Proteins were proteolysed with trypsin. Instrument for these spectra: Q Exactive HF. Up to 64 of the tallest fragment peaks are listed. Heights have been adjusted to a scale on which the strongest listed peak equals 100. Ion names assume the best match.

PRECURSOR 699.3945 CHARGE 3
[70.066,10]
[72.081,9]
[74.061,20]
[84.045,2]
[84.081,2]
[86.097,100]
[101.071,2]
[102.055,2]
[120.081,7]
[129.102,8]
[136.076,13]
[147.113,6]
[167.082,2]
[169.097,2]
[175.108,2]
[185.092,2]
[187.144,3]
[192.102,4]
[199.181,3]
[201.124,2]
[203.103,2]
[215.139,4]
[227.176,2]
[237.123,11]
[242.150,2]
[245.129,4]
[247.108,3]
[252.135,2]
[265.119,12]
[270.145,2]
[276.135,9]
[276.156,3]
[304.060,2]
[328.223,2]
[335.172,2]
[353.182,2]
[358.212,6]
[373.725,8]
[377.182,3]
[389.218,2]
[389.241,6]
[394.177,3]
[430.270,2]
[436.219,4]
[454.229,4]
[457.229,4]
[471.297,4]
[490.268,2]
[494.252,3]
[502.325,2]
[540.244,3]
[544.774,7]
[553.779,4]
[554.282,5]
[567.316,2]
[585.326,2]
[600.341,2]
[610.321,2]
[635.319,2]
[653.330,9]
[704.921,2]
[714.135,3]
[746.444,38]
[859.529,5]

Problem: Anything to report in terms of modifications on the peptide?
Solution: No, none.

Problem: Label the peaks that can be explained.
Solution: immonium L/I 86.097, y6 746.444, y1(2+) 74.061, immonium Y 136.076, b2 265.119, a2 237.123, immonium P 70.066, b5 653.330, internal FQ 276.135, y1-H2O 129.102, y6(2+) 373.725, immonium F 120.081, internal LPF 358.212, y3 389.241, y1 147.113, y7 859.529, internal TL 215.139, internal LLPF 471.297, internal PF 245.129, b3-H2O 394.177, b4 540.244, b2-H2O 247.108, y2 276.156, internal TL-CO 187.144, internal TFQ 377.182, internal LL-CO 199.181, immonium Q 101.071, b5-H2O 635.319, internal PAT 270.145, internal PA 169.097, internal LL 227.176, internal PAT-H2O 252.135, internal PFIIE 600.341, y7(2+) 430.270, internal FQL 389.218, internal TT-H2O 185.092, internal TLL 328.223, internal PATTTL 585.326, immonium E 102.055, internal QL 242.150, immonium K-NH3 84.081, y4 502.325, internal TFQL 490.268, internal TT-CO 175.108, immonium E-H2O 84.045, internal TT 203.103

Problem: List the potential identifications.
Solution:
1. YTFQLPATTTLLPFIIEK [99%]

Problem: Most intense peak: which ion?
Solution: m/z 86.097 is identified as immonium L/I, representing the immonium ion of leucine or isoleucine.

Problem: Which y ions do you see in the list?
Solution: y1, y2, y3, y4, y6 and y7.

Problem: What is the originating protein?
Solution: Riboflavin synthase (CNAG_03004, J9VHL7), residues 123 to 140.

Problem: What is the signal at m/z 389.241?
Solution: m/z 389.241 is due to y3, that is, the last 3 residues (IEK), charge 1+.